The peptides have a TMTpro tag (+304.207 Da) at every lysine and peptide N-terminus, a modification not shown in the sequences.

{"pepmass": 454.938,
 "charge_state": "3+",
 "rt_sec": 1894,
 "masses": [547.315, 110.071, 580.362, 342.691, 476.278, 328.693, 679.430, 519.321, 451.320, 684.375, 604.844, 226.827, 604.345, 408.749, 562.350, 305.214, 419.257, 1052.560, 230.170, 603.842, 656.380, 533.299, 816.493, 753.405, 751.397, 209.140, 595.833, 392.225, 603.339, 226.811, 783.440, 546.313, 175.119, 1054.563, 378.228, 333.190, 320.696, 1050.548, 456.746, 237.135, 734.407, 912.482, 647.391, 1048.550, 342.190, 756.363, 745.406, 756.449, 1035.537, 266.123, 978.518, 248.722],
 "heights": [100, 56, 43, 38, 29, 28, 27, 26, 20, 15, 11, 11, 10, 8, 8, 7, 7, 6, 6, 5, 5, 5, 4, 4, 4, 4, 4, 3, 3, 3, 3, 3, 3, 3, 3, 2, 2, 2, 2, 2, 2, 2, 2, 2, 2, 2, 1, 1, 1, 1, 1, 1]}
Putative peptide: NGAHVEK (confidence 99%)
Intensity explained: 76%; Backbone bonds with an ion: 6 of 6; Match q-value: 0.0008; Measured neutral mass: 1361.792 Da
Assigned peaks:
y1 451.320
y2 580.362
y3 679.430
y4 816.493
y4 2+ 408.749
b1 419.257
b2 476.278
b3 547.315
b4 684.375
b4 2+ 342.691
b5 783.440
b5 2+ 392.225
b6 912.482
b6 2+ 456.746
y2-H2O 562.350
a3 519.321
a4 656.380
int HV-CO 209.140
int HV 237.135
int GAH 266.123
immonium H 110.071
whole tag 305.214

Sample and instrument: enzyme=trypsin. Acquisition instrument: Orbitrap Fusion Lumos.